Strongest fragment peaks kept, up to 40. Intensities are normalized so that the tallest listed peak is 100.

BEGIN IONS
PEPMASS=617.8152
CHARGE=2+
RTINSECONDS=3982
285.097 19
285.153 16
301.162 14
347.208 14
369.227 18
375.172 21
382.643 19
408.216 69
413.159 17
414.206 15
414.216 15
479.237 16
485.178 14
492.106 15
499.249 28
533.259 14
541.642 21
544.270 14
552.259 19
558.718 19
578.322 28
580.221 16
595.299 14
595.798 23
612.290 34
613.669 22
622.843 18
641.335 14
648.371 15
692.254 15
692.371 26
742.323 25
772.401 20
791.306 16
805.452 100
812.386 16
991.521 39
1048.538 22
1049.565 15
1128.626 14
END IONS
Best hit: WGWLNAVFNK [0.99]
Chemical formula: C61H83N15O13 | Calculated monoisotopic mass: 1233.6295 Da | Mass error: -11.0 ppm | Specificity: one end was not made by the enzyme
Interpreted peaks:
285.153: int NAV
408.216: y3
414.206: int WLN
578.322: y5
692.371: y6
805.452: y7
991.521: y8
1048.538: y9

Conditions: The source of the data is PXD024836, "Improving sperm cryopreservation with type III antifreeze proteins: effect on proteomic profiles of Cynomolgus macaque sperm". Sample conditions: organism: Macaca fascicularis; material: sperm. The sample was digested using trypsin. The measurements were made on timsTOF Pro.